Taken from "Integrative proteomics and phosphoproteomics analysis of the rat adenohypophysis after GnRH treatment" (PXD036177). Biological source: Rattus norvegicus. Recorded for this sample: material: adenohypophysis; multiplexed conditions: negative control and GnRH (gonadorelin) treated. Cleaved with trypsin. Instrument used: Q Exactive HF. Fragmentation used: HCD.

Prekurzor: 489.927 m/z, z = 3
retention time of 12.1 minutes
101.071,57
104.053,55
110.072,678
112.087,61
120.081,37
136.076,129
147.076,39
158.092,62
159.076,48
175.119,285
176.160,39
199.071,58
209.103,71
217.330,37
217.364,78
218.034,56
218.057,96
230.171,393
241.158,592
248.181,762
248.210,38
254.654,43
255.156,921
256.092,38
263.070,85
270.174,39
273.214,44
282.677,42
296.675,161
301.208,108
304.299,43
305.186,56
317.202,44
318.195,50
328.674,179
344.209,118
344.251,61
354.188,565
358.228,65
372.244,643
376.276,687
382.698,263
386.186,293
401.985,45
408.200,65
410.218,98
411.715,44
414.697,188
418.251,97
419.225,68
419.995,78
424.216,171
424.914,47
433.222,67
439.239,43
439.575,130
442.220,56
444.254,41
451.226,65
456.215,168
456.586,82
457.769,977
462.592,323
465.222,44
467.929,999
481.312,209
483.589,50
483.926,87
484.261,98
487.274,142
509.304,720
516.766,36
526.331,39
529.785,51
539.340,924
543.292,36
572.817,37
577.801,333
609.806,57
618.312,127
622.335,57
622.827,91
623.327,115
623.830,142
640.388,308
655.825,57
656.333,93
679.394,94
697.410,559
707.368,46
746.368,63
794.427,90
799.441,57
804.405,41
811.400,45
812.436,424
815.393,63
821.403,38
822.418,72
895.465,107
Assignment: (tmt)-AAHM(ox)DGTYK(tmt), probability 99%
Elemental formula: C58[13C]8H104N14[15N]2O19S; Monoisotopic mass: 1466.7593 Da; Matched intensity: 48%; Bond coverage: 8 of 8; Precursor neutral mass: 1466.759 Da
Fragment annotation:
ion	m/z
y1	376.276
y2	539.340
y2^2	270.174
y3	640.388
y4	697.410
y5	812.436
b1	301.208
b2	372.244
b3	509.304
b3^2	255.156
b4	656.333
b4^2	328.674
b5^2	386.186
b6^2	414.697
b7^2	465.222
y4-H2O	679.394
y5-H2O	794.427
b5-CH4SO	707.368
b7-H2O^2	456.215
a1	273.214
a2	344.251
a3	481.312
precursor-H2O^3	483.926
internal GT	159.076
internal AH	209.103
internal M(ox)D	263.070
Imm-M	104.053
Imm-H	110.072
Imm-Y	136.076
cleaved tag	230.171
precursor-H2O^3 isotope	484.261